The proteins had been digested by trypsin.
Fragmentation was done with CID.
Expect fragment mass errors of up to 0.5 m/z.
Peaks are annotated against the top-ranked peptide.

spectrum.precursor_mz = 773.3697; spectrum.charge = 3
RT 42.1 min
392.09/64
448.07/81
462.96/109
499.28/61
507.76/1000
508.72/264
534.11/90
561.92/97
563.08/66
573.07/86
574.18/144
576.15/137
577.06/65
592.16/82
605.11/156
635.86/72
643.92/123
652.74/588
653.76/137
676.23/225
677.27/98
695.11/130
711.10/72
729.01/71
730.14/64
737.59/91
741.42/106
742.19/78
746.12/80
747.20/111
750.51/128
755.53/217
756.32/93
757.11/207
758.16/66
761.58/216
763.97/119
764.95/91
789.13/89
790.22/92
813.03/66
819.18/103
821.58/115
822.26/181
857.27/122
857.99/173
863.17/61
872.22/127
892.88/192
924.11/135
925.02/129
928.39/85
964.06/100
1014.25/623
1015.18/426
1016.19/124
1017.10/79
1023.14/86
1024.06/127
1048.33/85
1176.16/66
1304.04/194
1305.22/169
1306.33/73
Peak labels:
392.09	y4
462.96	y5 +A
534.11	y6 +A
605.11	y7 +A
676.23	y8 +A
789.13	y9 +I
507.76	y11++ +PQ
635.86	y13++ +QQ
750.51	y16++ +GGD
872.22	y19++ +GGE
576.15	b5
819.18	b8 +GGE
1048.33	b11 +GGD
1176.16	b12 +Q
652.74	b13++ +Q
822.26	b16++ +PQI
857.27	b17++ +A
892.88	b18++ +A
928.39	b19++ +A
964.06	b20++ +A
1014.25	y11 or b21++
577.06	b5 isotope
677.27	y8 isotope
Match: M[+15.9949]VSIEGGEGGDQQPQIAAAATSGK, probability 0.90
Mods: oxidation on M1
Chemical formula: C94H156N28O38S
Mass error: +0.7 ppm
Explained intensity: 47%
Backbone bonds with an ion: 11 of 23
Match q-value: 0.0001
Precursor neutral mass: 2317.087 Da
Stretches of unproven order: M1-E5, G6-E8, G9-D11, P14-Q15, T21-K24